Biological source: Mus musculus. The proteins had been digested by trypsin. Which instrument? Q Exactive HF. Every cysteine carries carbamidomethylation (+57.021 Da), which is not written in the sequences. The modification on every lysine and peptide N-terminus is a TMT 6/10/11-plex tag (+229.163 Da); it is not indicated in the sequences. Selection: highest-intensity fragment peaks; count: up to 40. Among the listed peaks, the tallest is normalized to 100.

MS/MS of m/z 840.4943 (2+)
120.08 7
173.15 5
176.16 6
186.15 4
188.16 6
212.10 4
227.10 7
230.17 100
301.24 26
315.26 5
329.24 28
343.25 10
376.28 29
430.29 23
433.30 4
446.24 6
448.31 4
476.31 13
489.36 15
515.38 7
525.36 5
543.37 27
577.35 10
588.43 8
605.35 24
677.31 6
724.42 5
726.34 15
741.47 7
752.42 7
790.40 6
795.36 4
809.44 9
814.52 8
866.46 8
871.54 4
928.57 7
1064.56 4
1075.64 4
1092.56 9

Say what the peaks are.
120.08 -> immonium F | 212.10 -> int. GGP | 227.10 -> int. PE | 230.17 -> whole tag | 301.24 -> a1 | 329.24 -> b1 | 376.28 -> y1 | 448.31 -> a2 | 476.31 -> b2 | 489.36 -> y2 | 577.35 -> a3 | 588.43 -> y3 | 605.35 -> b3 | 724.42 -> a4 | 752.42 -> b4 | 809.44 -> b5 | 814.52 -> y5 | 866.46 -> b6 | 871.54 -> y6 | 928.57 -> y7 | 1064.56 -> a8 | 1075.64 -> y8 | 1092.56 -> b8

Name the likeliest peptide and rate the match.
VFEFGGPEVLK
Estimated confidence: 0.99
Other contenders: none in contention

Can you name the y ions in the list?
y1, y2, y3, y5, y6, y7 and y8.

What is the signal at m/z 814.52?
m/z: 814.52 | Ion: y5 | Description: the last 5 residues (PEVLK), charge 1+

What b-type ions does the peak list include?
b1, b2, b3, b4, b5, b6 and b8.

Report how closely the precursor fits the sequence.
m/z (calc) = 840.4923; error = +2.4 ppm.